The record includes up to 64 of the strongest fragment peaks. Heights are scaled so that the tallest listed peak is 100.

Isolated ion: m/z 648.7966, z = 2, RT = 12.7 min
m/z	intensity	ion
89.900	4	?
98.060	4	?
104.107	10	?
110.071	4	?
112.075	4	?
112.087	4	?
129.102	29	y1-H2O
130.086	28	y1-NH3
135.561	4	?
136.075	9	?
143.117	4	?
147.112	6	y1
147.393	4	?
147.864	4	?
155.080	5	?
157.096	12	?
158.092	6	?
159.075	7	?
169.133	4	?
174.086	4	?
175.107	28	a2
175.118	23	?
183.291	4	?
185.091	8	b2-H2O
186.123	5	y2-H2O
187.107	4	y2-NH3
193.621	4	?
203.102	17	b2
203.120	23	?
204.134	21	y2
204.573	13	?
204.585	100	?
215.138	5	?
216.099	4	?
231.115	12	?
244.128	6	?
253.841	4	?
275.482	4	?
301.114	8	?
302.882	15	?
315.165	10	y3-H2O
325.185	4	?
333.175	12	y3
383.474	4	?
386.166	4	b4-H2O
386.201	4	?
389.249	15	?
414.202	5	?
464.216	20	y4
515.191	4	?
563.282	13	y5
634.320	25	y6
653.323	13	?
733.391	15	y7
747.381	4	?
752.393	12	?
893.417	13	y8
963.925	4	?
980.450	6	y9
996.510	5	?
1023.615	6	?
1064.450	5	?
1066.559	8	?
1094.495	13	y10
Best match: TTNSC(+57.02)VAVMEGK
Conf.: almost certain, 99%
Error: -4.9 ppm | Bond coverage: 10 of 11 | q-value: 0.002 | Protein: Stress-70 protein, mitochondrial (Hspa9, P38647) | Location: 62-73 | Species: Mus musculus

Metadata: The origin of the sample is Mus musculus. Recorded for this sample: treatment: anti-DBT antibody pull-down. Peptides were generated by digestion with trypsin. Acquisition details: instrument Q Exactive, fragmentation HCD.